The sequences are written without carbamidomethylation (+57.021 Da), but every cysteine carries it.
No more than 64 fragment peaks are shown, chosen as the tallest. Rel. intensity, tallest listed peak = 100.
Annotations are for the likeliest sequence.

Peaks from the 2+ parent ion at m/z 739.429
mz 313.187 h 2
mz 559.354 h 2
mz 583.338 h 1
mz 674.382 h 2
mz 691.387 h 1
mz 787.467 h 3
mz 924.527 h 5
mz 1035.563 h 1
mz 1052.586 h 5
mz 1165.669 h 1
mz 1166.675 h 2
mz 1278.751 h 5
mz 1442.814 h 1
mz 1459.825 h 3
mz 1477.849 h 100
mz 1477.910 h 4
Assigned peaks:
y5: 559.354
y6: 674.382
y7: 787.467
y8: 924.527
y9: 1052.586
y10: 1165.669
y10^2: 583.338
y11: 1278.751
b3: 313.187
b6: 691.387
y9-NH3: 1035.563
p: 1477.849
Rank 1: AQLLQHLDTVAIR [high, 99%]
Mods: none
Elemental formula: C65H112N20O19
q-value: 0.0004

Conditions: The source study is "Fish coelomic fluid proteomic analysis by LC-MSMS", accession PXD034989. Proteins were proteolysed with trypsin. The data come from timsTOF Pro.